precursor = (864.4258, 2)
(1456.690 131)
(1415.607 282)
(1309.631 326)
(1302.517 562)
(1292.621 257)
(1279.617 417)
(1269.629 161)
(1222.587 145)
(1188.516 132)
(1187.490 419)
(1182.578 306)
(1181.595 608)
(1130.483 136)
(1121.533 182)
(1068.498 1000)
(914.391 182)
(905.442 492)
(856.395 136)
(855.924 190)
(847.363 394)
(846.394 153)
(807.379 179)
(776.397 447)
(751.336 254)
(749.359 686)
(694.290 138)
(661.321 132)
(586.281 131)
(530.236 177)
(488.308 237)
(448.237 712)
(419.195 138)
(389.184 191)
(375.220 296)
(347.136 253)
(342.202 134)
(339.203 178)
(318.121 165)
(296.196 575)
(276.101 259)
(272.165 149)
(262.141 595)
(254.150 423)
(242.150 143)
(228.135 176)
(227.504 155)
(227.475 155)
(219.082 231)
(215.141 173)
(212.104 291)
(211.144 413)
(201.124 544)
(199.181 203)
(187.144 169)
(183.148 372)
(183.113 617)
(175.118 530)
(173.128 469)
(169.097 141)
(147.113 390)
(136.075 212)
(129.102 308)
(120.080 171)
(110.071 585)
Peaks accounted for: 129.102: y(1)-H2O, 136.075: imm Y, 147.113: y(1), 173.128: a(2), 183.113: b(2)-H2O, 201.124: b(2), 254.150: b(3)-H2O, 262.141: y(2), 272.165: b(3), 342.202: int LID, 347.136: int AM(ox)Q, 375.220: y(3), 389.184: int M(ox)QL, 419.195: b(4), 488.308: y(4), 530.236: b(5)-NH3, 776.397: y(6), 855.924: p-NH3++, 905.442: y(7), 1068.498: y(8), 1181.595: y(9), 1292.621: y(10)-NH3, 1309.631: y(10), 1456.690: y(11)
Likeliest peptide: VTAM(ox)QLYEC(cam)QLIDK 0.99
Mods: oxidation on M4 and carbamidomethylation on C9; Chemical formula: C74H122N18O25S2; Bonds covered: 11 of 13; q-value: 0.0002; Organism: Bos taurus; Neutral mass: 1726.837 Da; Order not shown by the fragments: V1-T2, C9-Q10

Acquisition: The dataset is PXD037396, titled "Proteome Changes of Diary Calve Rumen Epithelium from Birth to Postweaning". Taxonomy: Bos taurus. Rumen epithelium ground in liquid nitrogen, lysed in urea buffer, reduced, alkylated, acetone precipitated, trypsin digested and C18 desalted. Label-free nanoLC-MS/MS on a C18 column with a Q Exactive HF, data-dependent top-40 HCD. Conditions of this sample: strain: Holstein; material: rumen epithelium. The sample was digested using trypsin. Spectra from Q Exactive HF, fragmentation method HCD.